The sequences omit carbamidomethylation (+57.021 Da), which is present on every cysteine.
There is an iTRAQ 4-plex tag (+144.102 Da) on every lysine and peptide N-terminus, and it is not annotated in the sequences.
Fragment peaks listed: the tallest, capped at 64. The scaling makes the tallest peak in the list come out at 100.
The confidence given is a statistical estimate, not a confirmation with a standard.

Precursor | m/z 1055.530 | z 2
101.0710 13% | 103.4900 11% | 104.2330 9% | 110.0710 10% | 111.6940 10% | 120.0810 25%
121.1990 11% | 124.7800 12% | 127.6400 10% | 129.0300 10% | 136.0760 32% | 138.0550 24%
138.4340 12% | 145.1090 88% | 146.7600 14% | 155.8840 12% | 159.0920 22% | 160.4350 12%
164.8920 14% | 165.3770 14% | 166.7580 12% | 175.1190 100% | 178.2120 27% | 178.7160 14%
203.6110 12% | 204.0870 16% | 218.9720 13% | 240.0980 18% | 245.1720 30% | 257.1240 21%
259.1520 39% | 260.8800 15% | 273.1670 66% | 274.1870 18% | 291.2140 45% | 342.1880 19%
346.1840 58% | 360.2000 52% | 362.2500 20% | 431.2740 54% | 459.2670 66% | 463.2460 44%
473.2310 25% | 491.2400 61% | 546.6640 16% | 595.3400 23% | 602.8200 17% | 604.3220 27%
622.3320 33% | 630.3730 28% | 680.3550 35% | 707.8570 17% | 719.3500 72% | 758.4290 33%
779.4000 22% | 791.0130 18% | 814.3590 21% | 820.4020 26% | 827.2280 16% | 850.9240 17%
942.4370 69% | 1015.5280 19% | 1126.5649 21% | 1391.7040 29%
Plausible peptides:
* QSMLDTFQQEQWAVVR - almost certain, 99%
Organism: Mus musculus
Observed mass: 2109.045 Da
Residues the ladder does not order: F7-Q8, Q9-E10, W12-V14
What each peak is:
175.1190	y1
145.1090	whole tag
719.3500	b5
273.1670	b1
491.2400	b3
360.2000	b2
463.2460	a3
758.4290	y6
245.1720	a1
1391.7040	y11
630.3730	y5
604.3220	b4
820.4020	b6
473.2310	b3-18
120.0810	Imm-F
159.0920	Imm-W
1126.5649	y9-17
257.1240	internal-QQ
342.1880	b2-18
1015.5280	y8
274.1870	y2
101.0710	Imm-Q

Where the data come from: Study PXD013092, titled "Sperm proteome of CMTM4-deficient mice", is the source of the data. Sample from Mus musculus. Conditions of this sample: material: sperm; itraq mix: Cmtm4 knockout and wild type. The digesting enzyme was trypsin. The instrument in this experiment was Q Exactive.